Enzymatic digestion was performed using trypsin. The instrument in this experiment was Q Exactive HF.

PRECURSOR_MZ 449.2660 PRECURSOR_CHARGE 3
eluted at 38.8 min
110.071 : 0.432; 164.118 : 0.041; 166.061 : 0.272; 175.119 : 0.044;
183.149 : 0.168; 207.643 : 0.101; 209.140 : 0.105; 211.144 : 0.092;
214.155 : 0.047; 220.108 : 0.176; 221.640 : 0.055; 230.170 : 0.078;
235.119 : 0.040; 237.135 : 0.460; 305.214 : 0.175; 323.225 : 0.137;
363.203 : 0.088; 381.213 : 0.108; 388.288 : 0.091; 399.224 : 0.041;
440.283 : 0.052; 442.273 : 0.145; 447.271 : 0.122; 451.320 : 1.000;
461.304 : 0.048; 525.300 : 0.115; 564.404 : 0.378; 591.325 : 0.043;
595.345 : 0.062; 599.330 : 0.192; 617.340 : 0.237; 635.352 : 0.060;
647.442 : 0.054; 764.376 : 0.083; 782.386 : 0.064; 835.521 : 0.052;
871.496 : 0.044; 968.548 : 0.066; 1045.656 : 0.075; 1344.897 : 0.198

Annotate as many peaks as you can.
451.320 is y1+; 564.404 is y2+; 237.135 is b2+; 447.271 is b4+; 635.352 is b6+; 782.386 is b7+; 647.442 is y3-CH4SO+; 835.521 is y5-CH4SO+; 1045.656 is y7-CH4SO+; 617.340 is b6-H2O+; 764.376 is b7-H2O+; 209.140 is a2+; 183.149 is int PI-CO; 211.144 is int PI; 235.119 is int HP; 399.224 is int PIST; 110.071 is immonium H; 305.214 is intact tag

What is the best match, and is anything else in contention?
VHPISTM(ox)IK(tmtpro) (0.99)

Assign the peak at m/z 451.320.
It is y1+ at m/z 451.320: the last residue (K), charge 1+.

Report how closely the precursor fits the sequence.
The expected m/z is 449.2659, making the error +0.1 ppm.

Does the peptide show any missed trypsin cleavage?
No site was missed.